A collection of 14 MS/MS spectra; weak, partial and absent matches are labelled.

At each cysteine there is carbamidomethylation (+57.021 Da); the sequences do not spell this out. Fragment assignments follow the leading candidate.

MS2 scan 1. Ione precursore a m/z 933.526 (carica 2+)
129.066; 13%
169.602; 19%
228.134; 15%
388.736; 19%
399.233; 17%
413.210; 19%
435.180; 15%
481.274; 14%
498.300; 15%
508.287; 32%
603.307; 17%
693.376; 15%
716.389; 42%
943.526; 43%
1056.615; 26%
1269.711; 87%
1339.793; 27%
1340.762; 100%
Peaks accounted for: 129.07 b(2) | 228.13 internal NL | 508.29 b(7)-18 | 603.31 y(6) | 693.38 b(10)-18 | 716.39 y(7) | 943.53 y(10) | 1056.62 y(11) | 1269.71 y(14) | 1340.76 y(15)
Top hit: GAGIGAVAGGVIGAVLGN(deam)NLGK [0.50]; alternatively GAGIGAVAGGVIGAVLGNN(deam)LGK [0.35]

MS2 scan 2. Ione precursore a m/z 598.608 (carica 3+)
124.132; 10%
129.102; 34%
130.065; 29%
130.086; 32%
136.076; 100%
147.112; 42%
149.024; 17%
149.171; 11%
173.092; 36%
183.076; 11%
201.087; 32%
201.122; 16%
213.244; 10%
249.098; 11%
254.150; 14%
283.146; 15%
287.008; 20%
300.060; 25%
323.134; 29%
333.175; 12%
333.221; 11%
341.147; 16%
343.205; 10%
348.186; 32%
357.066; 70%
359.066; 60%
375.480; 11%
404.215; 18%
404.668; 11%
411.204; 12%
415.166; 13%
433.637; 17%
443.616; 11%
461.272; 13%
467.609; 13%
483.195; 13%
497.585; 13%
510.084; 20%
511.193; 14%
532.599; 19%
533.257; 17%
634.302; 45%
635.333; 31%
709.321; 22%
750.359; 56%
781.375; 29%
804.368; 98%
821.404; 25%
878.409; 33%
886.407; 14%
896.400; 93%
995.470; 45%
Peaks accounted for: 129.10 y(1)-18 | 130.09 y(1)-17 | 136.08 immonium Y | 147.11 y(1) | 348.19 y(4) | 411.20 y(9)^2 | 461.27 y(5) | 635.33 y(7) | 750.36 y(8) | 804.37 y(9)-17 | 821.40 y(9) | 878.41 y(10)
Top hit: EQHAWTYGAN(deam)SSIGSGK [0.90]
Chemical formula: C77H112N22O28; Cleavages seen: 7 of 16

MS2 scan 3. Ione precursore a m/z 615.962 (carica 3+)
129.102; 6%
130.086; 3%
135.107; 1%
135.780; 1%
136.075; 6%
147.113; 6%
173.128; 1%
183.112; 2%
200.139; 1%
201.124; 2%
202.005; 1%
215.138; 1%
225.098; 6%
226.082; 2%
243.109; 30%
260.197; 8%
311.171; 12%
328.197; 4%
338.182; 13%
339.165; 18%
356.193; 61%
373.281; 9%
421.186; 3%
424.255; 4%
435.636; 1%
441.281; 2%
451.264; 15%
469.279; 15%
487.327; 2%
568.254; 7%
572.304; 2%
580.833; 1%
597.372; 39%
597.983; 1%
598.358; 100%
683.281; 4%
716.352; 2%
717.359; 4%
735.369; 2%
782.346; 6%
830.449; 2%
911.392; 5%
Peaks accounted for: 129.10 y(1)-18 | 130.09 y(1)-17 | 136.08 immonium Y | 147.11 y(1) | 183.11 b(2)-17 | 200.14 b(2) | 311.17 b(3)-18 | 421.19 y(4) | 568.25 y(5) | 572.30 b(6) | 683.28 y(6) | 717.36 b(7)-18 | 735.37 b(7) | 782.35 y(7) | 911.39 y(8)
Top hit: AKESGVYTVEVDFGGCK [0.90]
Chemical formula: C80H124N20O28S; Cleavages seen: 9 of 16

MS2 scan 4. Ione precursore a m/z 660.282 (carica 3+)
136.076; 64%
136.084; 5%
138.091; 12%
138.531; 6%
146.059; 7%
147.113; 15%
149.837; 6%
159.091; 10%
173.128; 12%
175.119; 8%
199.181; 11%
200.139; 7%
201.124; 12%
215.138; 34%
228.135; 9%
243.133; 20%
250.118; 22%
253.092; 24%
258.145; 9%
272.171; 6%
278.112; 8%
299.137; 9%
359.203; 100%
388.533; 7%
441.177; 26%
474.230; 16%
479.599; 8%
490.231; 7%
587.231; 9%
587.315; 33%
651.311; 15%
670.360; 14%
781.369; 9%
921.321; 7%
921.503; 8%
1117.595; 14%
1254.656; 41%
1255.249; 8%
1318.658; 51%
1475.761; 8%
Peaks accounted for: 136.08 immonium Y | 175.12 y(1) | 250.12 a(2) | 258.15 internal GSI | 278.11 b(2) | 359.20 y(3) | 441.18 b(3) | 474.23 y(4) | 587.32 y(5)
Top hit: NYYYGDDDEGSIIDPSR [0.90]
Chemical formula: C85H119N21O34; Cleavages seen: 6 of 16

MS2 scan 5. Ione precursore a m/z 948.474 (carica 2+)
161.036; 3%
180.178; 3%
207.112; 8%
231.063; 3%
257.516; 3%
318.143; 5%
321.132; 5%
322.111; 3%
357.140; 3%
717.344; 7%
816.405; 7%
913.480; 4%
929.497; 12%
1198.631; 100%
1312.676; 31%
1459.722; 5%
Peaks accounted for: 207.11 a(2) | 318.14 b(3)-18 | 717.34 y(5) | 816.41 y(6) | 929.50 y(7) | 1198.63 y(10) | 1312.68 y(11) | 1459.72 y(12)
Top hit: AYTTFNPATLVQNWNR [0.90]
Chemical formula: C86H126N24O25; Cleavages seen: 6 of 15

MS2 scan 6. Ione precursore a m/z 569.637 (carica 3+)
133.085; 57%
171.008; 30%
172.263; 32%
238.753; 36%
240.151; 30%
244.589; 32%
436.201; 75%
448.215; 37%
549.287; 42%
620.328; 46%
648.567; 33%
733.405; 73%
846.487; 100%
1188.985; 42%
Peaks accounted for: 436.20 y(4) | 549.29 y(5) | 620.33 y(6) | 733.41 y(7) | 846.49 y(8)
Top hit: YNN(deam)GANLLLLAISSDK [0.55]; alternatively YN(deam)NGANLLLLAISSDK [0.20]; alternatively YNNGAN(deam)LLLLAISSDK [0.10]

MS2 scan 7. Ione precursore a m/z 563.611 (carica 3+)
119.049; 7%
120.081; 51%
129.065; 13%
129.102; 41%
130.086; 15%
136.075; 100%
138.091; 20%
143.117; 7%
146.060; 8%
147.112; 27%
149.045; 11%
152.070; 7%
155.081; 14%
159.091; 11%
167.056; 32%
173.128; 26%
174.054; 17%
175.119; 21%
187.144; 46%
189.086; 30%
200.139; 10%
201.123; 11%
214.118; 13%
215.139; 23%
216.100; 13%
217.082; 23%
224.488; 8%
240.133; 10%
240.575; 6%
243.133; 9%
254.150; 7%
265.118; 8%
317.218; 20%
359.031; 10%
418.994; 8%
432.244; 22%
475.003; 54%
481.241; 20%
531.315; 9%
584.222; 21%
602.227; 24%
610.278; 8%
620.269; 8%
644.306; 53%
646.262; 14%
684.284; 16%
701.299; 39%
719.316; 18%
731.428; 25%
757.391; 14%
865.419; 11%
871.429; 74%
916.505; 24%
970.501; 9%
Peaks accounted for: 129.10 y(1)-18 | 130.09 y(1)-17 | 147.11 y(1) | 155.08 b(2) | 317.22 y(3) | 432.24 y(4) | 531.32 y(5) | 731.43 y(7) | 916.51 y(9)
Top hit: GPN(deam)EGM(ox)VAGQSLVDAVK [0.75]; alternatively GPNEGM(ox)VAGQ(deam)SLVDAVK [0.10]
Another precursor seems to contribute: SESTTNVVNIYGNYK (3+), giving 217.08 b(2) | 481.24 y(4) | 644.31 y(5) | 719.32 b(7) | 871.43 y(7) | 970.50 y(8)

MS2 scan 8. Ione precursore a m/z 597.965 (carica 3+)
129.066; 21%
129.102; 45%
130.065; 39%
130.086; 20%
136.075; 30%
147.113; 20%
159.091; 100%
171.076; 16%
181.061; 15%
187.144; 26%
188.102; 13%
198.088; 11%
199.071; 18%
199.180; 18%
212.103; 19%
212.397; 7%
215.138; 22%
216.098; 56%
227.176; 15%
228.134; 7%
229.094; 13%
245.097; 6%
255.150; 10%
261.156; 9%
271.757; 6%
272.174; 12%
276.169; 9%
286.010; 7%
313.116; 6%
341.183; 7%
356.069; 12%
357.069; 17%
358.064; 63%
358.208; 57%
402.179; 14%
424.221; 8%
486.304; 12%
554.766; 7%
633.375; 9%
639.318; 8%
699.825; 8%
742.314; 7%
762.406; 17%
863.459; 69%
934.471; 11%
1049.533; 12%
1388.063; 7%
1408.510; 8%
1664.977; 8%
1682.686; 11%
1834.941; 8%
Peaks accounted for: 129.10 y(1)-18 | 130.09 y(1)-17 | 147.11 y(1) | 159.09 immonium W | 188.10 a(2) | 198.09 b(2)-18 | 199.07 b(2)-17 | 212.10 internal PN | 216.10 b(2) | 228.13 internal LN | 229.09 internal NN | 261.16 y(2) | 276.17 internal FK | 341.18 y(3)-17 | 358.21 y(3) | 402.18 b(3) | 486.30 y(4) | 633.38 y(5) | 639.32 y(10)^2 | 762.41 y(6) | 863.46 y(7) | 1049.53 y(8)
Top hit: TNWLNNWTEFKPNK [0.99]
Chemical formula: C83H118N22O23; Cleavages seen: 11 of 13

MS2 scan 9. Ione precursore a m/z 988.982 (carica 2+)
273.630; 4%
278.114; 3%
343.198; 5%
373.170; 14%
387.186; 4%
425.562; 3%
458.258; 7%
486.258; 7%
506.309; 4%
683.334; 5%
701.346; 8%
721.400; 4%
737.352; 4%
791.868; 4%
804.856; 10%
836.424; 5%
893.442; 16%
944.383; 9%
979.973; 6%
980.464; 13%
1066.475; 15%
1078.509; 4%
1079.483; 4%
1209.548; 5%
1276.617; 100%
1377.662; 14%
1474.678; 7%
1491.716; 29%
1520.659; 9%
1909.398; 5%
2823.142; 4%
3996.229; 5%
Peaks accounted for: 373.17 b(4) | 387.19 internal SADI | 458.26 a(5) | 486.26 b(5) | 506.31 y(4) | 683.33 b(7)-18 | 701.35 b(7) | 721.40 y(6) | 737.35 y(13)-18^2 | 836.42 y(7) | 979.97 precursor-18^2 | 980.46 precursor-17^2 | 1066.48 y(9) | 1276.62 y(11) | 1377.66 y(12) | 1474.68 y(13)-17 | 1491.72 y(13)
Top hit: VSADINTPLN(deam)DDNTALFR [0.85]
Chemical formula: C84H133N23O32; Cleavages seen: 8 of 17

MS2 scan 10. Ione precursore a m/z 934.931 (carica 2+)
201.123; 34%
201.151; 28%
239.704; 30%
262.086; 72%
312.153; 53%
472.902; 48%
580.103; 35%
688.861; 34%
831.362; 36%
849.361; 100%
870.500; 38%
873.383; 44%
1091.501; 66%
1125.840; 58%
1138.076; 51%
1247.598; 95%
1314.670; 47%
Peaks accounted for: 201.12 b(2) | 312.15 b(3)-18 | 831.36 y(7)-18 | 849.36 y(7) | 1091.50 y(9) | 1247.60 y(11)
Top hit: LSEEYGVNKPFNDDEL [0.90]
Chemical formula: C82H121N19O31; Cleavages seen: 4 of 15

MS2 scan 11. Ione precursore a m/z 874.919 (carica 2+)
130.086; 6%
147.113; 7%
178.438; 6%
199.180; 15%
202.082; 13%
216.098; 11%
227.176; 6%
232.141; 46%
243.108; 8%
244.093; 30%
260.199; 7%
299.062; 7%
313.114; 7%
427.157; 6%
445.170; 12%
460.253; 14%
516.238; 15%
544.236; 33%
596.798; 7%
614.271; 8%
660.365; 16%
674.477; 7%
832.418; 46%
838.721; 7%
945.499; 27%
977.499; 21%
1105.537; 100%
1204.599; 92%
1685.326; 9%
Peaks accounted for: 199.18 internal II-28 | 202.08 internal SN | 216.10 a(2) | 227.18 internal II | 232.14 y(2) | 244.09 b(2) | 313.11 b(3)-18 | 427.16 b(4)-18 | 445.17 b(4) | 460.25 y(4) | 516.24 a(5) | 544.24 b(5) | 660.37 y(6) | 832.42 y(8) | 945.50 y(9) | 1105.54 y(10) | 1204.60 y(11)
Top hit: NESNVVCLGN(deam)SIIDGR as its M+1 isotope [0.85]
Chemical formula: C70H118N22O28S; Cleavages seen: 9 of 15

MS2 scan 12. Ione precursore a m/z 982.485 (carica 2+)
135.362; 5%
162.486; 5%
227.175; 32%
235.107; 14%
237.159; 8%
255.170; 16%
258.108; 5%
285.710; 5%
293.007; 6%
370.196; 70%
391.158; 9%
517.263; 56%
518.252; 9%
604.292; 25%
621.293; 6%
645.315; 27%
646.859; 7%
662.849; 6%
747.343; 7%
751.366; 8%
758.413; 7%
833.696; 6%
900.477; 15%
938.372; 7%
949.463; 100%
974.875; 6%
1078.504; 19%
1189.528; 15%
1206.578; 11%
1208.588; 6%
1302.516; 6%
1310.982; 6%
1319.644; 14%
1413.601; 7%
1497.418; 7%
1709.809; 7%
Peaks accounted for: 227.18 a(2) | 235.11 internal FS | 237.16 b(2)-18 | 255.17 b(2) | 258.11 internal QE | 370.20 b(3) | 391.16 internal DFQ | 517.26 b(4) | 604.29 y(6) | 645.32 b(5) | 751.37 y(7) | 758.41 b(6) | 949.46 y(9) | 1078.50 y(10) | 1189.53 y(11)-17 | 1206.58 y(11) | 1319.64 y(12) | 1709.81 y(15)
Top hit: (ac)-LVDFQIQEPTFSPDGTK [0.85]
Chemical formula: C89H134N20O30; Cleavages seen: 9 of 16

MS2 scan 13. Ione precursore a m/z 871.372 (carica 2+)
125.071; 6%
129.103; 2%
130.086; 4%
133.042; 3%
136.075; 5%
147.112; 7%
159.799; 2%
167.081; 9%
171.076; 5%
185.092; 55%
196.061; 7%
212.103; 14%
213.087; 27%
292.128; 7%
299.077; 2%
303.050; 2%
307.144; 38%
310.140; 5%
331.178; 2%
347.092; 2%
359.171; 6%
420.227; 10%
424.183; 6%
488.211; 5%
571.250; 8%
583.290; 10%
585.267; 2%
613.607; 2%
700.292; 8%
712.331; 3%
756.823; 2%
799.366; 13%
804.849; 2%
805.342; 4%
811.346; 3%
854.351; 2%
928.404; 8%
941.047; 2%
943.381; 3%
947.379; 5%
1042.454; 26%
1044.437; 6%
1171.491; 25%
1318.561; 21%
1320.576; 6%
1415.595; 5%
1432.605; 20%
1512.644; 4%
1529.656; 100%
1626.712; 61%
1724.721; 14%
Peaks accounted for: 129.10 y(1)-18 | 130.09 y(1)-17 | 133.04 immonium C(cam) | 136.08 immonium Y | 147.11 y(1) | 185.09 a(2) | 212.10 internal PN | 213.09 b(2) | 292.13 b(3)-18 | 307.14 y(2) | 310.14 b(3) | 359.17 internal PNF | 420.23 y(3) | 424.18 b(4) | 488.21 internal PNFE | 571.25 b(5) | 583.29 y(4) | 585.27 internal PPNFE | 700.29 b(6) | 712.33 y(5) | 756.82 y(12)-17^2 | 799.37 y(6) | 804.85 y(13)-18^2 | 805.34 y(13)-17^2 | 928.40 y(7) | 943.38 b(8) | 1042.45 y(8) | 1171.49 y(9) | 1318.56 y(10) | 1432.61 y(11) | 1512.64 y(12)-17 | 1529.66 y(12) | 1626.71 y(13)
Top hit: DPPNFENESEYLCK [0.99]
Chemical formula: C75H108N18O28S; Cleavages seen: 13 of 13

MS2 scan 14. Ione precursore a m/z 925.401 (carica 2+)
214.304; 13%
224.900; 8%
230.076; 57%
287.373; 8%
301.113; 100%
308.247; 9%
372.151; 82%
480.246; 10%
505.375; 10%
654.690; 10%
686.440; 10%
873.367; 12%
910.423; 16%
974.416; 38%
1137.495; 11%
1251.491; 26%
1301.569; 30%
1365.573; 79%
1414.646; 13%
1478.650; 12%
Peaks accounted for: 230.08 b(2) | 301.11 b(3) | 372.15 b(4) | 480.25 y(4) | 873.37 y(7) | 910.42 y(8)-64 | 974.42 y(8) | 1137.50 y(9) | 1301.57 y(11)-64 | 1365.57 y(11) | 1414.65 y(12)-64 | 1478.65 y(12)
Top hit: NDAAINNYTTM(diox)ESM(ox)VK [0.85]
Chemical formula: C74H120N20O31S2; Cleavages seen: 8 of 15

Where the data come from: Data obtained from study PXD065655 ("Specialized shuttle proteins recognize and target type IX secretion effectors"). organism=Flavobacterium johnsoniae. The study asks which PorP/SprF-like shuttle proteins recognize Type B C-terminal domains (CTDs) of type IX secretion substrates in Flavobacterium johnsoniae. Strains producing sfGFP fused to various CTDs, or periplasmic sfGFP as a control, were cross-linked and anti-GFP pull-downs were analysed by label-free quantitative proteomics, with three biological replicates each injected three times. Cleaved with trypsin. The measurements were made on Q Exactive Plus. Fragment m/z values are singly charged equivalents where a charge could be assigned, and as recorded otherwise.